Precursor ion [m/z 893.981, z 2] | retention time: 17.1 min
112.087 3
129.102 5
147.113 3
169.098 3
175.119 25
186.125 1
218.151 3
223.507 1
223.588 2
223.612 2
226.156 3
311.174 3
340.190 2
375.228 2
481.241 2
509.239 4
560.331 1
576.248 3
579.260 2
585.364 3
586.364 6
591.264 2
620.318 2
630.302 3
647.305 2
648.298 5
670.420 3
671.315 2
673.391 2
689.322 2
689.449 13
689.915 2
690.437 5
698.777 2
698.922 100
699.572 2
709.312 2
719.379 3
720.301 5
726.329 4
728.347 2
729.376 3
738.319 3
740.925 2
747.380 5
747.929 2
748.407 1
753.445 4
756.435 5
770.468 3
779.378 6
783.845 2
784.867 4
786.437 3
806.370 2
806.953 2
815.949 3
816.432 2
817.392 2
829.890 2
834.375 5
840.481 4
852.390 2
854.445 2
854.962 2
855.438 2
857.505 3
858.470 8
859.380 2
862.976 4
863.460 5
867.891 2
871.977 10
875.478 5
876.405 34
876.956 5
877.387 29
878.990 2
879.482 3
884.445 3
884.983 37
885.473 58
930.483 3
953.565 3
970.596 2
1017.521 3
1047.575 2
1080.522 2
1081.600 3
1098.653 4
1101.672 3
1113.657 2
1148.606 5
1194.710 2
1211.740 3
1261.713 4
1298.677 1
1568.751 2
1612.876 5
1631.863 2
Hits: {"C[+71.0371]TDGKLQLSPIAGTRR": "90%"}
Elemental formula: C74H131N25O24S; Intensity explained: 51%; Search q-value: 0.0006; Protein match: Anthranilate synthase (Amuc_1531, B2ULG5); Measured neutral mass: 1785.947 Da; Residues the ladder does not order: P10-I11, G13-R15
Ion assignments: y1 at 175.119, y5 at 560.331, y7 at 770.468, y8 at 857.505, y9 at 970.596, y10 at 1098.653, y11 at 1211.740, y12²⁺ at 670.420, y13²⁺ at 698.922, y14²⁺ at 756.435, y15²⁺ at 806.953, b5 at 576.248, b6 at 689.322, b7 at 817.392, b8 at 930.483, b9 at 1017.521, b12 at 1298.677, b15 at 1612.876, y7-NH3 at 753.445, y8-NH3 at 840.481, y9-NH3 at 953.565, y10-NH3 at 1081.600, y11-NH3 at 1194.710, y13-H2O²⁺ at 689.915, y14-NH3²⁺ at 747.929, b6-H2O at 671.315, parent-H2O²⁺ at 884.983, parent-NH3²⁺ at 885.473, internal-GK at 186.125, immonium R-NH3 at 112.087

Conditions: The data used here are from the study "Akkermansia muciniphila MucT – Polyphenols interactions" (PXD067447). Taxon: Akkermansia muciniphila ATCC BAA-835. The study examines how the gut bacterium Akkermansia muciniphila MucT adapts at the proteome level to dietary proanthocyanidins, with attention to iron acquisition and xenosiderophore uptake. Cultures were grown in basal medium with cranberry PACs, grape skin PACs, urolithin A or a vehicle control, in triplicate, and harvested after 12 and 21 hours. Experimental condition: strain: MucT (ATCC BAA-835); material: cells; medium: basal medium; treatment: vehicle control; time: 21 h. Protease used: trypsin. The fragmentation method was HCD, and the measurements were made on Orbitrap Exploris 480.